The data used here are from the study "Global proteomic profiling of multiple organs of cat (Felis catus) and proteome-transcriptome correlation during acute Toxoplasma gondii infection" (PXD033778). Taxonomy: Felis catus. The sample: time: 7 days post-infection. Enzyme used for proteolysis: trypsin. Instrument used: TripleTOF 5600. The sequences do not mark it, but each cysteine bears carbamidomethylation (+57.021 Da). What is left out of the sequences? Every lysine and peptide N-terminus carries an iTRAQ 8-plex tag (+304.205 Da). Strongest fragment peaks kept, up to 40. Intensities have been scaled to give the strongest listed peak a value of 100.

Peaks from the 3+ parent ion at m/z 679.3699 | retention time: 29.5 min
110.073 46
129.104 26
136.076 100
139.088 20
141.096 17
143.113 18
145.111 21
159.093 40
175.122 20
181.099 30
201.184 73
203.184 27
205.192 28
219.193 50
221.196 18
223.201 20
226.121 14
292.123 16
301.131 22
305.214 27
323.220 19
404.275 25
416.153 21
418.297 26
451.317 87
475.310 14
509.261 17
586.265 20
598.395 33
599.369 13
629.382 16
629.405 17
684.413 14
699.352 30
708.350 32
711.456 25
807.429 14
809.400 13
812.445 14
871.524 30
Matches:
1. LGPGLEVWATPGHGGQR, 0.90
Monoisotopic mass: 2035.0906 Da; Precursor mass error: -1.3 ppm; Matched intensity: 24%; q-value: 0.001; Species: Felis catus; Neutral mass: 2035.088 Da
Peak assignments: 110.073 immonium H, 159.093 immonium W, 708.350 y7, 871.524 b6, 305.214 intact tag, 418.297 b1, 175.122 y1, 629.382 b4, 475.310 b2, 809.400 y8